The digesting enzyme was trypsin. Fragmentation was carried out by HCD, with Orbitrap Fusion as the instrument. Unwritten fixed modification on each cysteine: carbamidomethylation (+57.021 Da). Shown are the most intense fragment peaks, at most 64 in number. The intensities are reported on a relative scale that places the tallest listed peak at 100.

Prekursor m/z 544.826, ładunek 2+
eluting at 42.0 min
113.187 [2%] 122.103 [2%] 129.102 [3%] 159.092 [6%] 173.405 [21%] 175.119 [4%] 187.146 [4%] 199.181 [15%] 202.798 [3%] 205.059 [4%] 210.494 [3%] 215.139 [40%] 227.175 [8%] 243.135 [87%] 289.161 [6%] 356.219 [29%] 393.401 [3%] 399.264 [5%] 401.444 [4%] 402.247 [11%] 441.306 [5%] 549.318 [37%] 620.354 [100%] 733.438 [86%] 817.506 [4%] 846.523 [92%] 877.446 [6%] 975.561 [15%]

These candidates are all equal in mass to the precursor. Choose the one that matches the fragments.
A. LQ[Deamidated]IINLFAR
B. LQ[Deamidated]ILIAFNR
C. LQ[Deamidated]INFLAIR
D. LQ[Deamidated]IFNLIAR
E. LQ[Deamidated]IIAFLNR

Pick E, LQ[Deamidated]IIAFLNR. Matched b and y ion counts: 7 for A, 8 for B, 6 for C, 6 for D and 10 for E.

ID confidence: 0.99
Annotated peaks: 620.354 (y5) | 846.523 (y7) | 243.135 (b2) | 733.438 (y6) | 215.139 (a2) | 549.318 (y4) | 356.219 (b3) | 199.181 (int. II-CO) | 975.561 (y8) | 402.247 (y3) | 227.175 (int. II) | 289.161 (y2) | 175.119 (y1)